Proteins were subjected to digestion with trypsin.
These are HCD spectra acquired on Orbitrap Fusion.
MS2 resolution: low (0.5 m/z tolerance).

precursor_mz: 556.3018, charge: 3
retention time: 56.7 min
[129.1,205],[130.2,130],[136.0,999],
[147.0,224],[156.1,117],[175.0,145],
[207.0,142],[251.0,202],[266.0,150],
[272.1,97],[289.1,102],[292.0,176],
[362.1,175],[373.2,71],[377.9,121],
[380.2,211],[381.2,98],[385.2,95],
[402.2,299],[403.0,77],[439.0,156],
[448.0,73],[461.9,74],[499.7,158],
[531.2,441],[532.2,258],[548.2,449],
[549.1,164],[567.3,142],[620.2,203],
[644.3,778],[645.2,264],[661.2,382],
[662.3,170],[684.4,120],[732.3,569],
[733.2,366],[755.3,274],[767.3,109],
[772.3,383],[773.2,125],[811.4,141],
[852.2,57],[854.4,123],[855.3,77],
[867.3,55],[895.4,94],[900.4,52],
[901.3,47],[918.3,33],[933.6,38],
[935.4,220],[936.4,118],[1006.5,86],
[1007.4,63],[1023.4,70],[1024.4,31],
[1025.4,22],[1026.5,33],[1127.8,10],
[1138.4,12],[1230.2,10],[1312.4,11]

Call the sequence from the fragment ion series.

The uncharged mass of the precursor at m/z 556.3018 (3+) is 1665.884 Da.

Take water plus a proton (19.018) as the start and read the y series from the C-terminus:
y1 175.0: +156.0 = R
y2 289.1: +114.1 = N
y3 402.2: +113.1 = L/I
y4 531.2: +129.0 = E
y5 644.3: +113.1 = L/I
y6 772.3: +128.0 = K/Q
y7 935.4: +163.1 = Y
y8 1006.5: +71.1 = A
From the last y ion to the intact peptide (MH+): 660.4 = a stretch that the mass alone does not identify

We read the b series from the N-terminus, starting from a proton (1.007):
b2 251.0: +250.0 = a gap that fits C + F, or C + M(+15.99), or H + L/I, or S + Y (order open)
b3 380.2: +129.2 = E
b5 548.2: +168.0 = a gap that fits A + P (order open)
b6 661.2: +113.0 = L/I
b7 732.3: +71.1 = A
b8 895.4: +163.1 = Y
b9 1023.4: +128.0 = K/Q

Sequence with mass gaps: [250.0]E[168.0]LAY(K/Q)LELNR. Read L as L or I.

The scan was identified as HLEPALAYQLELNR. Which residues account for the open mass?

- HL: calculated 250.143, observed 250.0
- PA: calculated 168.090, observed 168.0
Whole peptide: calculated 1665.884 Da, measured 1665.884.

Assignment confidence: very strong, 99%
Ions assigned:
imm(Y)	136.0
y1	175.0
b2	251.0
y4 2+	266.0
y2-NH3	272.1
y2	289.1
b3-H2O	362.1
b3	380.2
y3-NH3	385.2
y3	402.2
y3 isotope	403.0
b8 2+	448.0
y4	531.2
b5	548.2
b5 isotope	549.1
y5	644.3
y5 isotope	645.2
b6	661.2
b6 isotope	662.3
b7	732.3
y6-NH3	755.3
y6	772.3
y6 isotope	773.2
b8	895.4
y7	935.4
y7 isotope	936.4
y8	1006.5
y8 isotope	1007.4
b9	1023.4
b9 isotope	1024.4